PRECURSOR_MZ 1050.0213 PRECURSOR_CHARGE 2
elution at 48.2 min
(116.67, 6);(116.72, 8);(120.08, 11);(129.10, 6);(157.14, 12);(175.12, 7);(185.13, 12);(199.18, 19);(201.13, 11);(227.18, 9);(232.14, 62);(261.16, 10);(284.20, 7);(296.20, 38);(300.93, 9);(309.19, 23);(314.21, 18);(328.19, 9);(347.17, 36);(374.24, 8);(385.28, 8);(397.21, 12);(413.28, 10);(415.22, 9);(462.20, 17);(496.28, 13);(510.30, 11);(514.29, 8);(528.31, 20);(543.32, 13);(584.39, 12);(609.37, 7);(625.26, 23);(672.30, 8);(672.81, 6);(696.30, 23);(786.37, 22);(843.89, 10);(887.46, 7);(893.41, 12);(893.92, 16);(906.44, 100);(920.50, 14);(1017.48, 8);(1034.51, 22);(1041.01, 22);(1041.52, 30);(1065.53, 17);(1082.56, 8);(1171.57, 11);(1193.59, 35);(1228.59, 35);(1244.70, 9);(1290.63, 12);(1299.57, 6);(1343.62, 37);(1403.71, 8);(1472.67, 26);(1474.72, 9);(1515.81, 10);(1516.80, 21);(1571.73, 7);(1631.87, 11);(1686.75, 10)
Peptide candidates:
#1 LSIVDVEN(+0.98)GHQPLAYDDGR, probability 0.99
Modified residues: deamidation on N8 | Calculated monoisotopic mass: 2097.9967 Da | Precursor mass error: +14.9 ppm | Cleavages seen: 16 of 18 | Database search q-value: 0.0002 | Protein: asparagine synthase (glutamine-hydrolyzing) (asnB, A0A1D2LRT6) | Taxon: Brochothrix thermosphacta | Precursor neutral mass: 2098.028 Da
What each peak is: {"y1": 175.12, "y2": 232.14, "y3": 347.17, "y4": 462.20, "y5": 625.26, "y6": 696.30, "y8": 906.44, "y9": 1034.51, "y10": 1171.57, "y11": 1228.59, "y12": 1343.62, "y13": 1472.67, "y14": 1571.73, "y14^2": 786.37, "y15": 1686.75, "y15^2": 843.89, "y16^2": 893.41, "b2": 201.13, "b3": 314.21, "b4": 413.28, "b5": 528.31, "b10": 1065.53, "b11": 1193.59, "y9-NH3": 1017.48, "b3-H2O": 296.20, "b5-H2O": 510.30, "b6-H2O": 609.37, "a4": 385.28, "parent-H2O^2": 1041.01, "parent-NH3^2": 1041.52, "int LA-CO": 157.14, "int LA": 185.13, "int IVD": 328.19, "int SIVD": 415.22, "y16^2 isotope": 893.92}

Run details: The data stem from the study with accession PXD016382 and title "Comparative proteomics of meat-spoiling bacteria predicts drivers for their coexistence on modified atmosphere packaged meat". Recorded for this sample: material: bacterial cells; medium: meat simulation medium; time: exponential growth phase. Enzyme used for proteolysis: trypsin. Instrument used: Q Exactive HF-X. Fragmentation used: HCD.